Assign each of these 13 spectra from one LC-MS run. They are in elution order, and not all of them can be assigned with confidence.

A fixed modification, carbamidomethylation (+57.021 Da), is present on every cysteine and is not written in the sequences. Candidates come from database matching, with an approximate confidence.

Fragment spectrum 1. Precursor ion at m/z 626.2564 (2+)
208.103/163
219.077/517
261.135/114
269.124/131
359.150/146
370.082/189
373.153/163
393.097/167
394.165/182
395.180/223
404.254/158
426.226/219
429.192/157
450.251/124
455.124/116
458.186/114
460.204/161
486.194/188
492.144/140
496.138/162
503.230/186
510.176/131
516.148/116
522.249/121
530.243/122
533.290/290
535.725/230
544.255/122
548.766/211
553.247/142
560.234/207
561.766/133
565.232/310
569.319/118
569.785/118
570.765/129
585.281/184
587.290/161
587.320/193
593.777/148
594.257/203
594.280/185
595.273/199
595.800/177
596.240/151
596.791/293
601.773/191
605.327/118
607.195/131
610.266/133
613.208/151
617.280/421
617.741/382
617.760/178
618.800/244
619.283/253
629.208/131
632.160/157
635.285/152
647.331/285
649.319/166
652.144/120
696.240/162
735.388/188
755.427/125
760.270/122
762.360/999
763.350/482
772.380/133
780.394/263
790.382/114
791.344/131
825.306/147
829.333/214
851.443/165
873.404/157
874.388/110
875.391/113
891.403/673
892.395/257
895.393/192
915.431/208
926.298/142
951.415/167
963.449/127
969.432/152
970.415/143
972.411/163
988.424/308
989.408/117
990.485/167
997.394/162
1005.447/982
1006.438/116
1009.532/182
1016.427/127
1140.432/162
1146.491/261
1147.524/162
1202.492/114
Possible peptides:
1. DMNEDNEGTVK: confident
Chemical formula: C48H78N14O23S | Protein's organism: Homo sapiens
Assigned peaks: y4 = 404.254, y5 +E = 533.290, y6 +N = 647.331, y7 +D = 762.360, y8 +E = 891.403, y9 +N = 1005.447, y9^2+ = 503.230, y8-H2O = 873.404, y8-NH3 = 874.388, y9-NH3 = 988.424, y10-NH3^2+ = 560.234, a2 = 219.077, prec-NH3^2+ = 617.741, y8-NH3 isotope = 875.391

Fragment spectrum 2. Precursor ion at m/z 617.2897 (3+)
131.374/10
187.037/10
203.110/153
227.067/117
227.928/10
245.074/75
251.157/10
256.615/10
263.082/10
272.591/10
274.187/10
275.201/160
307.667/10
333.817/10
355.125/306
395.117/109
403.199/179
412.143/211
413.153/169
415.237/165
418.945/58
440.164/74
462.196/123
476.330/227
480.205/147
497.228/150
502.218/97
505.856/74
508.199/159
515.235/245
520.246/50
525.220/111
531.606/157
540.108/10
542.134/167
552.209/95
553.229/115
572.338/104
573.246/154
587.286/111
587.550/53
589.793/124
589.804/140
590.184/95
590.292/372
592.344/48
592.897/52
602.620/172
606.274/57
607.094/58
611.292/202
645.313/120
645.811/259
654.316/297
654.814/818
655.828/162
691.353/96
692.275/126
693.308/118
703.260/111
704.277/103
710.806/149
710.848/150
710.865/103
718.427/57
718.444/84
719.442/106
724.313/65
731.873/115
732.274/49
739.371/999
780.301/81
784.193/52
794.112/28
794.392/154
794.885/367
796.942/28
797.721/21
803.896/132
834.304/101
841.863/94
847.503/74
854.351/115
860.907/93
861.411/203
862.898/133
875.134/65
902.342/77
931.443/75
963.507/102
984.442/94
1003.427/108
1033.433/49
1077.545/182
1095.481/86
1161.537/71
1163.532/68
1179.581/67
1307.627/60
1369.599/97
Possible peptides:
1. EDQGIETDDEKDSLKK: confident
Chemical formula: C75H124N20O34 | Protein's organism: Homo sapiens
Assigned peaks: y6 = 718.444, y7 +E = 847.503, y9 +DD = 1077.545, y10^2+ +T = 589.793, y11 +E = 1307.627, y11^2+ = 654.316, y12^2+ +I = 710.865, y13^2+ +G = 739.371, y15^2+ +DQ = 860.907, b2 +ED = 245.074, y5-H2O = 572.338, y7-H2O^2+ = 415.237, y11-H2O^2+ = 645.313, y11-NH3^2+ = 645.811, y14-H2O^2+ = 794.392, y14-NH3^2+ = 794.885, b2-H2O = 227.067, b3-H2O = 355.125, b4-H2O = 412.143, b5-H2O = 525.220, prec-H2O^3+ = 611.292

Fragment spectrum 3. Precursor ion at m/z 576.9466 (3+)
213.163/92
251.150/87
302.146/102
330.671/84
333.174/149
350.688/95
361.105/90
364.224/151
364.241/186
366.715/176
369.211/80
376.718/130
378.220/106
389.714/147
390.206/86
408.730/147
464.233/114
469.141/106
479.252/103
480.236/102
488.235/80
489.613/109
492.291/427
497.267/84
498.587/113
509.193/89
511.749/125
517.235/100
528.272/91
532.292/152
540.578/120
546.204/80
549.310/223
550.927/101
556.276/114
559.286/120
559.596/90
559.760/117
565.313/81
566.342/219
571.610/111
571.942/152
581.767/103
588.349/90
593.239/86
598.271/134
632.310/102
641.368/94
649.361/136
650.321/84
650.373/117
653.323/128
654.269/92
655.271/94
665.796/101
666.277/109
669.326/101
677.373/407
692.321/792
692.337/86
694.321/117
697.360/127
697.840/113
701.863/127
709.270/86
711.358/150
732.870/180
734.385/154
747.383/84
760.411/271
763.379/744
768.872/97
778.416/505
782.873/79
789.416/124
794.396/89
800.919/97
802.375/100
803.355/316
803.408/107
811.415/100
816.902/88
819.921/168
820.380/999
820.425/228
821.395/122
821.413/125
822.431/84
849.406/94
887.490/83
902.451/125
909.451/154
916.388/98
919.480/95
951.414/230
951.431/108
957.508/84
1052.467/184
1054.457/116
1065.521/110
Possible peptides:
1. LHLQGQTMQDPFGEK: confident
Chemical formula: C75H117N21O24S | Protein's organism: Homo sapiens
Assigned peaks: y3 +GEK = 333.174, y4 +F = 480.236, y6 +DP = 692.321, y7 +Q = 820.380, y8 +M = 951.431, y9 +T = 1052.467, b2 +LH = 251.150, b3 +L = 364.241, b4 +Q = 492.291, b5 +G = 549.310, b6 +Q = 677.373, b7 +T = 778.416, b7^2+ = 389.714, b8 +M = 909.451, y5-H2O = 559.286, y7-H2O = 802.375, y7-NH3 = 803.355, y10-H2O^2+ = 581.767, b5-NH3 = 532.292, b6-NH3^2+ = 330.671, b7-H2O = 760.411, b14-H2O^2+ = 782.873, PFG internal = 302.146

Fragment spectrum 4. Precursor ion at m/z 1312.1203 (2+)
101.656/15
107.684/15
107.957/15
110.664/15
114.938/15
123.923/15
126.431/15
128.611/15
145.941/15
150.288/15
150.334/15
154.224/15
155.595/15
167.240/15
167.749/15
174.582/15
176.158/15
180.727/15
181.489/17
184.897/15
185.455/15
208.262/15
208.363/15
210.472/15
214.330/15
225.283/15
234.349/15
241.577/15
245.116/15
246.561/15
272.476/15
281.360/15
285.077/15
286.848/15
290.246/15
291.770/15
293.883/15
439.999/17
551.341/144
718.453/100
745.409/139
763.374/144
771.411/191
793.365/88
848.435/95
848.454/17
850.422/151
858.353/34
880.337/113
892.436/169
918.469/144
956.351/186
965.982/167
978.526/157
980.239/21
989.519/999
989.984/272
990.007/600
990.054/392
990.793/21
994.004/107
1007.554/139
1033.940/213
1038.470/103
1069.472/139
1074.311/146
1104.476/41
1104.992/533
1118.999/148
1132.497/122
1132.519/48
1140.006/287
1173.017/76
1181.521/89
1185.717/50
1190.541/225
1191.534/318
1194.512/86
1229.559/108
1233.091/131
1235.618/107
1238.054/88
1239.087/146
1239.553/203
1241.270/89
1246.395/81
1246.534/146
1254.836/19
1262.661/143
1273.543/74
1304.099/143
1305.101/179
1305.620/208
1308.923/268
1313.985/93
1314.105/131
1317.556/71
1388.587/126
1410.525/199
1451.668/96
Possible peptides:
1. RFGMLDATDGPGTEDAALRMEVDR: tentative
Assigned peaks: y7 = 918.469, y8 +A = 989.519, b8 = 892.436

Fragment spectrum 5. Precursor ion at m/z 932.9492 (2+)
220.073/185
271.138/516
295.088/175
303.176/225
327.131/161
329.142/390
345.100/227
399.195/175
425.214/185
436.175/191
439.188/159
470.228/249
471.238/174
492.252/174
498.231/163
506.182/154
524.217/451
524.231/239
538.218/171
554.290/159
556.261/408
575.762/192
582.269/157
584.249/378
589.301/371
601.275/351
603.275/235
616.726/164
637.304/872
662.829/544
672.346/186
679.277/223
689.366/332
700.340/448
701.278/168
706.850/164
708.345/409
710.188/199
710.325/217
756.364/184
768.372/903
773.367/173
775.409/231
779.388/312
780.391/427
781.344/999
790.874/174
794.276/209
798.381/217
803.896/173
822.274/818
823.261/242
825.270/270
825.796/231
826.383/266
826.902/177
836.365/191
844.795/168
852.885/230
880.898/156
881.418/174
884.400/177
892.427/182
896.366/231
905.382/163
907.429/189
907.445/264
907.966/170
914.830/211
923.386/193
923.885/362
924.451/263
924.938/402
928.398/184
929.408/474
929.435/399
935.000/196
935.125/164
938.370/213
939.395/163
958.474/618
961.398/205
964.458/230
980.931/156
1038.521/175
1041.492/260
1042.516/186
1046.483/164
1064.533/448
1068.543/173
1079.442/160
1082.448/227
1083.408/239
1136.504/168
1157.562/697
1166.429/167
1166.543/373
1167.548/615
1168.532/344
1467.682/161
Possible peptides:
1. [-17.0265]-QFHQLAAQGPQECLVR: fairly confident
Chemical formula: C81H125N25O24S | Protein's organism: Homo sapiens
Assigned peaks: y8 = 958.474, y10 +AQ = 1157.562, y14^2+ = 803.896, b4 = 524.231, b5 +L = 637.304, b6 +A = 708.345, b7 +A = 779.388, b8 +Q = 907.445, b9 +G = 964.458, y8-NH3^2+ = 471.238, y9-H2O = 1068.543, y12-NH3^2+ = 662.829, prec-NH3^2+ = 924.451
Likely co-fragmented peptide: NGVQAMVEFDSVQSAQR [z=2] - b3 = 271.138, y2 = 303.176, b4 = 399.195, y5 = 589.301, b6 = 601.275, b7 = 700.340, y10 = 1166.543, y13 = 1467.682

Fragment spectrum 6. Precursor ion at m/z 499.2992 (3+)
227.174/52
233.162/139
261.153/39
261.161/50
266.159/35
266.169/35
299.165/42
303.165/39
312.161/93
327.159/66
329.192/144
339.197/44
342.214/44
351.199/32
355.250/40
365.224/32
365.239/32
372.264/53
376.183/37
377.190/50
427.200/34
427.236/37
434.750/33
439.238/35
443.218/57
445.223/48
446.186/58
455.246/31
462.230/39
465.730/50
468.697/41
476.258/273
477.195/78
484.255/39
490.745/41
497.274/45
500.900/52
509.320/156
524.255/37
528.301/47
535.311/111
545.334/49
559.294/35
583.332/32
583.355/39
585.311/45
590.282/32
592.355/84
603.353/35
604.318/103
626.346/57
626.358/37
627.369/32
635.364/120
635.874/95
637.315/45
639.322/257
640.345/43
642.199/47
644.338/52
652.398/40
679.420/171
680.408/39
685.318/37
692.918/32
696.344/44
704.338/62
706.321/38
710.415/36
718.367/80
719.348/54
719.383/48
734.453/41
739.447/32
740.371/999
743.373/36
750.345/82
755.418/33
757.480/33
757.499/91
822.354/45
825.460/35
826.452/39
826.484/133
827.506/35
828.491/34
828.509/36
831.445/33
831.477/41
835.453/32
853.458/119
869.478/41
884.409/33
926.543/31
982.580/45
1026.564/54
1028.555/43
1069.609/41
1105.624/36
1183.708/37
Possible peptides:
1. LLSLSGVFAVHKPK: fairly confident
Chemical formula: C71H118N18O17 | Protein's organism: Homo sapiens
Assigned peaks: y3 +KPK = 372.264, y4 +H = 509.320, y6 +AV = 679.420, y7 +F = 826.484, y9 +GV = 982.580, y10 +S = 1069.609, y10^2+ = 535.311, y12^2+ +SL = 635.364, b2 +LL = 227.174, y11-NH3^2+ = 583.332, y12-H2O^2+ = 626.358, b7-H2O = 652.398

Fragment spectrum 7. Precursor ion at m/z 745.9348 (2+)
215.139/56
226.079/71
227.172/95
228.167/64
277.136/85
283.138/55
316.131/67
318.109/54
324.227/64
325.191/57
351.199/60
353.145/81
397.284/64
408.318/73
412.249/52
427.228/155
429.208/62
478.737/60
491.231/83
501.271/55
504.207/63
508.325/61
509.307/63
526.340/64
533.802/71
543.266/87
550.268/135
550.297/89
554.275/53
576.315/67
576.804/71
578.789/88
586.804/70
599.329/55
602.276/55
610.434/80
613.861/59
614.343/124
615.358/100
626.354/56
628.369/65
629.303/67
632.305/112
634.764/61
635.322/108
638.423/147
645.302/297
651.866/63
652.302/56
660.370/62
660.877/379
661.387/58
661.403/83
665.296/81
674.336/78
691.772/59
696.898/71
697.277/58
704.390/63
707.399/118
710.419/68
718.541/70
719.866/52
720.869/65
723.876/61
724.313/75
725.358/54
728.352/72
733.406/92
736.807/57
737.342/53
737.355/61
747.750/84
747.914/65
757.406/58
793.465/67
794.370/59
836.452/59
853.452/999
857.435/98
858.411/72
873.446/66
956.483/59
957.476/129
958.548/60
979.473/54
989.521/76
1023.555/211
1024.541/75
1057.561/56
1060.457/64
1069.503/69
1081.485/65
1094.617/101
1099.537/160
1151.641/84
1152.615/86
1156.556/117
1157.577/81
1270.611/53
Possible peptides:
1. LLLQGLPPGTTPQR: fairly confident
Chemical formula: C67H115N19O19 | Protein's organism: Homo sapiens
Assigned peaks: y4 = 501.271, y8 = 853.452, y8^2+ = 427.228, y10 +GL = 1023.555, y11^2+ +Q = 576.315, b2 +LL = 227.172, b6 = 638.423

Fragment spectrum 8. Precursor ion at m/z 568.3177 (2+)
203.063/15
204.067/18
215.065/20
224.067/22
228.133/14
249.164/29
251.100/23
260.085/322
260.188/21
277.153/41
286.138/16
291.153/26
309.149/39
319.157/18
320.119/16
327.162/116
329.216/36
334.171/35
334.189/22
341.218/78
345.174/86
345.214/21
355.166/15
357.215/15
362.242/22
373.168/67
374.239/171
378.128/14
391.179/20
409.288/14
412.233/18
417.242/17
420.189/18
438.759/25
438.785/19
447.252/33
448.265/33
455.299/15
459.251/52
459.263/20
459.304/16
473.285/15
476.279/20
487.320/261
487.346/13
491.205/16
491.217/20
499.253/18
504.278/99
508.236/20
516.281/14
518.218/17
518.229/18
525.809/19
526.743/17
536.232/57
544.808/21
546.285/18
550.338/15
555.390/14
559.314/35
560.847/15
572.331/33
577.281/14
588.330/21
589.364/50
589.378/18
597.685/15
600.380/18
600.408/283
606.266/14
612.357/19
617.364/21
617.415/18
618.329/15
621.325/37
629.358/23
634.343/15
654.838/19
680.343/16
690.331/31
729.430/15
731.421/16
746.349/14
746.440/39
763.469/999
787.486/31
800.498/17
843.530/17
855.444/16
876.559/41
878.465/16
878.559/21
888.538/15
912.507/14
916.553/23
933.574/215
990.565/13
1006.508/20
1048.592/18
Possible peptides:
1. SDGIYIINLK: confident
Chemical formula: C52H86N12O16
Assigned peaks: y3 +NLK = 374.239, y4 +I = 487.320, y5 +I = 600.408, y6 +Y = 763.469, y7 +I = 876.559, y7^2+ = 438.785, y8 +G = 933.574, y9 +D = 1048.592, b2 +SD = 203.063, b3 +G = 260.085, b4 +I = 373.168, b5 +Y = 536.232, y3-NH3 = 357.215, y6-NH3 = 746.440, y8-NH3 = 916.553, b4-H2O = 355.166, b5-H2O = 518.229, a4 = 345.174, a5 = 508.236, prec-H2O^2+ = 559.314, IN internal = 228.133, IY internal = 277.153, DGI internal = 286.138, IIN internal = 341.218, YIIN internal = 504.278

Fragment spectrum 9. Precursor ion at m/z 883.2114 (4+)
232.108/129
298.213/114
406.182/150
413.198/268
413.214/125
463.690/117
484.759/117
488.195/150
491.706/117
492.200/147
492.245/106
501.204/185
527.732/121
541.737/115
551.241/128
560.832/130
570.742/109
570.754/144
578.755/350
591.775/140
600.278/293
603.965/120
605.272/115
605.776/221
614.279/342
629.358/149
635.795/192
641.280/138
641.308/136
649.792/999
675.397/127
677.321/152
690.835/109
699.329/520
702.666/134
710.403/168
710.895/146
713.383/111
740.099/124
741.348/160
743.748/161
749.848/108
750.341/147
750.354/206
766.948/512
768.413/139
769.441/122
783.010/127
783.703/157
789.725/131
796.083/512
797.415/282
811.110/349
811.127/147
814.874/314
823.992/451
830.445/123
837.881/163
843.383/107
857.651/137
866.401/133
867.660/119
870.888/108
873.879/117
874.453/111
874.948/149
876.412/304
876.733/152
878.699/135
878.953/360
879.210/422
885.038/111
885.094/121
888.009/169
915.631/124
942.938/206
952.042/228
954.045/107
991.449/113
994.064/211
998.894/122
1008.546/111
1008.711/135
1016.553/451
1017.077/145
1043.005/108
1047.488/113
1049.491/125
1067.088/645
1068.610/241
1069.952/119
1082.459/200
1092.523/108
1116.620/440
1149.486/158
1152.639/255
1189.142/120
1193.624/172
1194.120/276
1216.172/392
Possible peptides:
1. QAPHHAADDGVGAAVTEQELLALDTIRPEHVLR: fairly confident
Chemical formula: C152H245N47O50 | Protein's organism: Homo sapiens
Assigned peaks: y9^2+ = 560.832, y12^2+ +ALD = 710.403, y13^2+ +L = 766.948, y15^2+ +EL = 888.009, y16^2+ +Q = 952.042, y17^2+ +E = 1016.553, y18^2+ +T = 1067.088, y19^2+ +V = 1116.620, y22^2+ +GAA = 1216.172, y22^3+ = 811.110, b12^2+ = 578.755, b13^2+ +A = 614.279, b14^2+ +A = 649.792, b15^2+ +V = 699.329, b16^2+ +T = 749.848, b19^2+ +EQE = 942.938, b8-NH3^2+ = 406.182, b9-NH3^2+ = 463.690, b10-H2O^2+ = 491.706, b10-NH3^2+ = 492.200, b11-NH3 = 1082.459, b11-NH3^2+ = 541.737, b13-H2O^2+ = 605.272, b13-NH3^2+ = 605.776, b14-NH3^2+ = 641.280, b16-NH3^2+ = 741.348, b21-NH3^2+ = 1047.488, prec-H2O^4+ = 878.699, prec-NH3^4+ = 878.953, LLA internal = 298.213, TEQE internal = 488.195, prec-NH3^4+ isotope = 879.210

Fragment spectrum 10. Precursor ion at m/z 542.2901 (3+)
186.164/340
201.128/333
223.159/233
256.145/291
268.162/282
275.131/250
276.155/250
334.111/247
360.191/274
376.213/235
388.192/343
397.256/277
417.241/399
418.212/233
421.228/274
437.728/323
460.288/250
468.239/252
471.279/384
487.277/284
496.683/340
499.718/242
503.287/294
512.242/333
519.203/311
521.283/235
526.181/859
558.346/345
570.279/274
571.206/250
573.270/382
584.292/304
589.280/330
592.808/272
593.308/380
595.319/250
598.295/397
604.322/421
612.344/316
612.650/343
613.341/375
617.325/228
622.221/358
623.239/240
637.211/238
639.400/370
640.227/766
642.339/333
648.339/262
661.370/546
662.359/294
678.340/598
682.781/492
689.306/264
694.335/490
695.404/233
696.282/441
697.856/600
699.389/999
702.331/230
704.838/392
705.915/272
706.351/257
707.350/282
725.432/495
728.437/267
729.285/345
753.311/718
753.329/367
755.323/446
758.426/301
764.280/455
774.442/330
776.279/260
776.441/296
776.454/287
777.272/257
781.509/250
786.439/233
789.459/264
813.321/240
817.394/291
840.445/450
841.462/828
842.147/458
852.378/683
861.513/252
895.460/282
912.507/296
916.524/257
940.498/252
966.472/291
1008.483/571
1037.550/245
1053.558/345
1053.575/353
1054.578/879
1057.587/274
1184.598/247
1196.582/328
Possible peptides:
1. DIIVMNVDLQSIHK: fairly confident
Chemical formula: C71H121N19O22S | Protein's organism: Homo sapiens
Assigned peaks: y3 +IHK = 397.256, y5 +QS = 612.344, y6 +L = 725.432, y7 +D = 840.445, y9 +NV = 1053.575, y10 +M = 1184.598, y10^2+ = 592.808, y11^2+ +V = 642.339, y5-NH3 = 595.319, y10-NH3^2+ = 584.292, y10^2+ isotope = 593.308
Likely co-fragmented peptide: DHADSNIVIMLVGNK [z=3] - b6 = 640.227, y6 = 661.370, b7 = 753.311, b8 = 852.378

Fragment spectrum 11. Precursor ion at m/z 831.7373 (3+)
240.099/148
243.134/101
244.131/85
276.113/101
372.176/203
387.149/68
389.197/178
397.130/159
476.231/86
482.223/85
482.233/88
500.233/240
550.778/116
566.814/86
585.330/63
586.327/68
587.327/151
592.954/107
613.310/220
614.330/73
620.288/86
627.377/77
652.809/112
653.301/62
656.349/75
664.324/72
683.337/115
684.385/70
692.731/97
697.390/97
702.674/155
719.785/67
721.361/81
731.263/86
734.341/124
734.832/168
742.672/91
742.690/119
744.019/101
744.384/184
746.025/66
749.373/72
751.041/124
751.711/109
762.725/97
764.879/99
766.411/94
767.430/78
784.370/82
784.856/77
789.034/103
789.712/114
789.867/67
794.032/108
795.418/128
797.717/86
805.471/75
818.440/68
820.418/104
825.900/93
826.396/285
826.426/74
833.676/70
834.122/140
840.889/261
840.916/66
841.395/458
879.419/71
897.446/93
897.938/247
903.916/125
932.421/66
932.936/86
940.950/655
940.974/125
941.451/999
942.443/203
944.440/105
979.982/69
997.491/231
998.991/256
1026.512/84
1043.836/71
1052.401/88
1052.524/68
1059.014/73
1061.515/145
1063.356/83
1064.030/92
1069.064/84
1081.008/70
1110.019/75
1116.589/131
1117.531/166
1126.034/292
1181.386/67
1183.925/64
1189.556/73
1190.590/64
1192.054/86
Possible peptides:
1. LEEQLSINVYDYNCHVDLIR: confident
Chemical formula: C109H169N29O36S | Protein's organism: Homo sapiens
Assigned peaks: y8 = 1026.512, y9 +Y = 1189.556, y10^2+ +D = 652.809, y11^2+ +Y = 734.341, y13^2+ +NV = 840.889, y14^2+ +I = 897.446, y15^2+ +S = 940.950, y16^2+ +L = 997.491, y17^2+ +Q = 1061.515, y18^2+ +E = 1126.034, b2 +LE = 243.134, b3 +E = 372.176, b4 +Q = 500.233, b5 +L = 613.310, y15-NH3^2+ = 932.421, y17-H2O^2+ = 1052.524, y18-NH3^2+ = 1117.531, b4-H2O = 482.223, b6-NH3 = 683.337, b7-H2O = 795.418, EEQ internal = 387.149, y13^2+ isotope = 841.395, y15^2+ isotope = 941.451

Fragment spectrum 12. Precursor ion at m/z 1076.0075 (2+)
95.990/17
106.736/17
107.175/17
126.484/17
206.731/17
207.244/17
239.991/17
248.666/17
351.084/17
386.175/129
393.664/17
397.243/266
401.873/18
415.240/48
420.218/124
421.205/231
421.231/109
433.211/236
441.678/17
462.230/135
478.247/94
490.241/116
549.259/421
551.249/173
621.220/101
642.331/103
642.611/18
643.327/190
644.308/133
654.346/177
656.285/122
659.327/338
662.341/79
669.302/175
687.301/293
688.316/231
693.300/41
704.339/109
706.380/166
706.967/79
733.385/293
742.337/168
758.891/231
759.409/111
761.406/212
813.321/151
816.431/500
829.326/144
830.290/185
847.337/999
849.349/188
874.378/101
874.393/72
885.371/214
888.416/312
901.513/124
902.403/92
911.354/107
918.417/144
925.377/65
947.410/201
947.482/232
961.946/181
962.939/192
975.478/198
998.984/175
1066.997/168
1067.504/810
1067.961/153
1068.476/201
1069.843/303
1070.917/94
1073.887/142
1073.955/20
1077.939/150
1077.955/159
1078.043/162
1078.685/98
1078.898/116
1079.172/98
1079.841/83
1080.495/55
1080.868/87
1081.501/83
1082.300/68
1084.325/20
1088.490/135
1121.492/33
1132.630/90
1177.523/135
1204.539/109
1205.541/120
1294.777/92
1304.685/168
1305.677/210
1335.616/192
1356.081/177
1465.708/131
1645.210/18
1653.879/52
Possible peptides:
1. EVFSSHCPFLMGPIECLK: fairly confident
Chemical formula: C96H147N23O27S3 | Protein's organism: Homo sapiens
Assigned peaks: y4 = 549.259, y6 +PI = 759.409, y7 +G = 816.431, y8 +M = 947.482, y11 +PFL = 1304.685, y15^2+ = 888.416, y16^2+ +F = 961.946, b6 = 687.301, b7 +C = 847.337, b10 +PFL = 1204.539, b6-H2O = 669.302, b7-H2O = 829.326, prec-H2O^2+ = 1066.997, prec-NH3^2+ = 1067.504, VFSS internal = 421.205, PFLMGP internal = 643.327, b10 isotope = 1205.541

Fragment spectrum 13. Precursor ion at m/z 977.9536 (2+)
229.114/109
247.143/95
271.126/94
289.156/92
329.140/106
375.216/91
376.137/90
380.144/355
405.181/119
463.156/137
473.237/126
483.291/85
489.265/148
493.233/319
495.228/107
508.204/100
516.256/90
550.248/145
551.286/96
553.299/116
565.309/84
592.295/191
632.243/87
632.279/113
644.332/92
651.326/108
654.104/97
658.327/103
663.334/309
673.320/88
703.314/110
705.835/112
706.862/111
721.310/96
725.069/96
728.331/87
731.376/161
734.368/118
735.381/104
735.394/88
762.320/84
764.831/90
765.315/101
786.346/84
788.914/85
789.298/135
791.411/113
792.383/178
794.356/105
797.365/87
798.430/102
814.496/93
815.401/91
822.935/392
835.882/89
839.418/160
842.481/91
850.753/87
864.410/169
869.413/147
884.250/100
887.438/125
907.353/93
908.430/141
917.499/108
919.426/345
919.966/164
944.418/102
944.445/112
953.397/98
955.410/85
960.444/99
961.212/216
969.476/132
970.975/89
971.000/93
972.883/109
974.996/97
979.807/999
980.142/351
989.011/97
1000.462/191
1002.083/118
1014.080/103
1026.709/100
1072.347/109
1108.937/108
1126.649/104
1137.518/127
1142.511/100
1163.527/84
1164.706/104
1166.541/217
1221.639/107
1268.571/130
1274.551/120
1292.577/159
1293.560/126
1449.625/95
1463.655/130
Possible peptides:
1. SEYIVAEYDAYFEEVK: confident
Chemical formula: C91H127N17O31 | Protein's organism: Homo sapiens
Assigned peaks: y3 +EVK = 375.216, y5 +FE = 651.326, y8 +DAY = 1000.462, y9 +Y = 1163.527, y10 +E = 1292.577, b3 +SEY = 380.144, b4 +I = 493.233, b5 +V = 592.295, b6 +A = 663.334, b7 +E = 792.383, y6-NH3 = 797.365, y10-H2O = 1274.551

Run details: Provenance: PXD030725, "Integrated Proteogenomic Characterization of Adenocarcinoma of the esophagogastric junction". Material from Homo sapiens was analysed. The sample: material: esophagogastric junction tissue. The peptides result from digestion with trypsin. Spectra from autoflex.